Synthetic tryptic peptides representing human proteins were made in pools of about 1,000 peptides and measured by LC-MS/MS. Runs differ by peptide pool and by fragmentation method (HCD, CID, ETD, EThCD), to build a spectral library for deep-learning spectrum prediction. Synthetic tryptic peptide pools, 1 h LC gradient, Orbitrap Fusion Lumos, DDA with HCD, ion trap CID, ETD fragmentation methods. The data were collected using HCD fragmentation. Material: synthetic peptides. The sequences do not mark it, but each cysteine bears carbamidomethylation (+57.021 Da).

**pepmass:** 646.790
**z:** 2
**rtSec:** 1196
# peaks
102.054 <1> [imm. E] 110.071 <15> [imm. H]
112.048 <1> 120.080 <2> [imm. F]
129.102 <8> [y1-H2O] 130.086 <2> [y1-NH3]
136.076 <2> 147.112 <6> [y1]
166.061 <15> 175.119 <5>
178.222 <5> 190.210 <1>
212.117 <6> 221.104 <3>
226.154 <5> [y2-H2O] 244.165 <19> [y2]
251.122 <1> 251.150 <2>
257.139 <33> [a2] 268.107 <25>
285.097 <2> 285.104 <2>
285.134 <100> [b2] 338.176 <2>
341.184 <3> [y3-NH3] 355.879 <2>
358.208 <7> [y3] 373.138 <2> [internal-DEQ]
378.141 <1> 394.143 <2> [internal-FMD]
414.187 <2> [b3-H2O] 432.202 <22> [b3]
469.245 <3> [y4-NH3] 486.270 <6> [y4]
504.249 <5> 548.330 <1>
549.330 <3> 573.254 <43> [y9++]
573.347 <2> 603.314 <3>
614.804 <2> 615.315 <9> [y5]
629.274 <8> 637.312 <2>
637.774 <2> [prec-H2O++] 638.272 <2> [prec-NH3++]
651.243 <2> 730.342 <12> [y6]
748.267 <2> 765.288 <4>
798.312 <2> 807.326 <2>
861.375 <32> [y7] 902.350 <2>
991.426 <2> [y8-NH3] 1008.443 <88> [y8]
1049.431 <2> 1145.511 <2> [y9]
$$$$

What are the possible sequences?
{"FHFMDEQNPK": "99%"}

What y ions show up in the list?
y1, y2, y3, y4, y5, y6, y7, y8 and y9.